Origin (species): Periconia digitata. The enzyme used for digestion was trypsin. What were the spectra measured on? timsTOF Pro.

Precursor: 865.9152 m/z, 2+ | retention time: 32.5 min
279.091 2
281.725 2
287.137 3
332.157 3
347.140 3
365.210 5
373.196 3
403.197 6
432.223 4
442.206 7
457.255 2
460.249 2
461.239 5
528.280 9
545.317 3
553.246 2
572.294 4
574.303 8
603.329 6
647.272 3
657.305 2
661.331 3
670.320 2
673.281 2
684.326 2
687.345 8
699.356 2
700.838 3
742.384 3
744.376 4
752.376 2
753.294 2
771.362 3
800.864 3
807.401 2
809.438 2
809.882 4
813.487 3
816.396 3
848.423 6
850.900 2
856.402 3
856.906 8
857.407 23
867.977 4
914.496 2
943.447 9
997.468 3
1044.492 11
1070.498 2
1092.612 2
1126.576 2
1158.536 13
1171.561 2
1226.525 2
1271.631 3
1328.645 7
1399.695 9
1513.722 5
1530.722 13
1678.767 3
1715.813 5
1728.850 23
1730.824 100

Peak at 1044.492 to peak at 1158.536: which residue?
That is a gap of 114.044, so it matches asparagine (N) (residue mass 114.043).

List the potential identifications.
ISMAGLNTSNVDYFAK
Certainty: confident

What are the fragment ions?
347.140 internal SMAG; 403.197 b4; 442.206 b5-H2O; 528.280 y4; 670.320 b7-NH3; 687.345 b7; 742.384 y6; 771.362 b8-NH3; 800.864 y15-NH3++; 856.906 p-H2O++; 857.407 p-NH3++; 943.447 y8; 1044.492 y9; 1158.536 y10; 1271.631 y11; 1328.645 y12; 1399.695 y13; 1513.722 b14; 1530.722 y14